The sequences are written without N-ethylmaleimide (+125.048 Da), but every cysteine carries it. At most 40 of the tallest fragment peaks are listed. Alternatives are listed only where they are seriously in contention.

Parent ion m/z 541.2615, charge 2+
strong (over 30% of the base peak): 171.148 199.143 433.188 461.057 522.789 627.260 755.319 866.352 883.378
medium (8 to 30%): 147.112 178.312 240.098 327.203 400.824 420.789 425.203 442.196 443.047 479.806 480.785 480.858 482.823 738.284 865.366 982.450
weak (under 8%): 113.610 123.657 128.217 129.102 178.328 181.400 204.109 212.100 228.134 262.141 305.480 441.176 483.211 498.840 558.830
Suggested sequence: VVQQSDYDK
Confidence: 0.99
Elemental formula: C46H72N12O18; Theoretical neutral mass: 1080.5088 Da; Explained intensity: 67%; Cleavages seen: 7 of 8; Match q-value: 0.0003; Measured neutral mass: 1080.508 Da; Residues whose order the peaks leave open: S5-D6
Peak labels: y1-H2O at 129.102 | y1 at 147.112 | a2 at 171.148 | b2 at 199.143 | internal VQ at 228.134 | y2 at 262.141 | b3 at 327.203 | y3 at 425.203 | y7-H2O²⁺ at 433.188 | y7²⁺ at 442.196 | y8-NH3²⁺ at 483.211 | y5 at 627.260 | y6-NH3 at 738.284 | y6 at 755.319 | y7-H2O at 865.366 | y7-NH3 at 866.352 | y7 at 883.378 | y8 at 982.450

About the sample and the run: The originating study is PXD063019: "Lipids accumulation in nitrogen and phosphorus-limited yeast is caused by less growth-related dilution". The study covers Yarrowia lipolytica and Rhodotorula toruloides. Experimental condition: strain: IFO0880; material: cells; method: label-free data-dependent acquisition, Orbitrap Fusion Lumos. Peptides were generated by digestion with trypsin. Fragment ions were generated by HCD.